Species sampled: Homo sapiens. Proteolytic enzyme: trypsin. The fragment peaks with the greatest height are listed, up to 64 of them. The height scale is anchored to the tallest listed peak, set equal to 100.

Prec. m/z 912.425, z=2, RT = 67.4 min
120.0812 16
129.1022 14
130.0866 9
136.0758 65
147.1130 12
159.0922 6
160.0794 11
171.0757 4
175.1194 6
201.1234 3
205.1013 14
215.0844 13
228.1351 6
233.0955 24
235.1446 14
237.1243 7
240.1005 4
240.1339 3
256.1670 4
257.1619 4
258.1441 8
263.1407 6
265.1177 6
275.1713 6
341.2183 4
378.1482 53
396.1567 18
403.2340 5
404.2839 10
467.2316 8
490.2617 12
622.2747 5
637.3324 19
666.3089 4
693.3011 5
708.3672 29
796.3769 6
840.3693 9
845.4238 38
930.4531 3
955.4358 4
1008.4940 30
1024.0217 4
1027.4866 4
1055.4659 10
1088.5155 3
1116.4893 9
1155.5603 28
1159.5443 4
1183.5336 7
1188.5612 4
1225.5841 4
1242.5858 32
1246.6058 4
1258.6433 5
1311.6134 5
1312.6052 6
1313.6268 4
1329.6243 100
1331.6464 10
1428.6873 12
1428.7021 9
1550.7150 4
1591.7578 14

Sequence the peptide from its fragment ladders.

The precursor ion (m/z 912.425, charge 2+) has a neutral mass of 1822.835 Da.

The y ions, taken from the C-terminus, build up from water plus a proton (19.018):
y1 147.1130: +128.0952 = K
y2 275.1713: +128.0583 = Q
y 403.2340: +128.0627 = tentatively Q, or A + G, order unknown
y 490.2617: +87.0277 = S
y 637.3324: +147.0707 = F
y 708.3672: +71.0348 = A
y 845.4238: +137.0566 = H
y 1008.4940: +163.0702 = Y
y 1155.5603: +147.0663 = F
y 1242.5858: +87.0255 = S
y 1329.6243: +87.0385 = S
y 1428.6873: +99.0630 = V
y 1591.7578: +163.0705 = Y
The whole peptide (MH+) lies 232.08 above the last y ion, matching tentatively M + T, order unknown

b ladder, read from the N-terminal end, beginning with a proton (1.007):
b2 233.0955: +232.0882 = tentatively M + T, order unknown
b3 396.1567: +163.0612 = Y
b 1116.4893: +720.3326 = unidentified residues

From these steps alone: [gap 232.0882]YVSSFYHAFS[gap 128.0627]QK.

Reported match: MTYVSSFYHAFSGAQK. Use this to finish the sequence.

MT accounts for the 232.0882 gap (calc. 232.088).
GA accounts for the 128.0627 gap (calc. 128.059).
Its calculated mass is 1822.835 Da, and the precursor gives 1822.835.

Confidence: near certain
Peak assignments: 1329.6243 [y12], 136.0758 [imm. Y], 378.1482 [b3-H2O], 845.4238 [y8], 1242.5858 [y11], 1008.4940 [y9], 708.3672 [y7], 1155.5603 [y10], 233.0955 [b2], 637.3324 [y6], 396.1567 [b3], 120.0812 [imm. F], 1591.7578 [y14], 129.1022 [y1-H2O], 205.1013 [a2], 235.1446 [int. YV-CO], 215.0844 [b2-H2O], 147.1130 [y1], 1428.6873 [y13], 490.2617 [y5], 1116.4893 [b9], 130.0866 [y1-NH3], 258.1441 [y2-NH3], 237.1243 [int. TY-CO], 263.1407 [int. YV], 1312.6052 [y12-NH3], 265.1177 [int. TY], 275.1713 [y2], 796.3769 [y14^2+], 1311.6134 [y12-H2O], 403.2340 [y4], 257.1619 [y2-H2O], 1225.5841 [y11-NH3]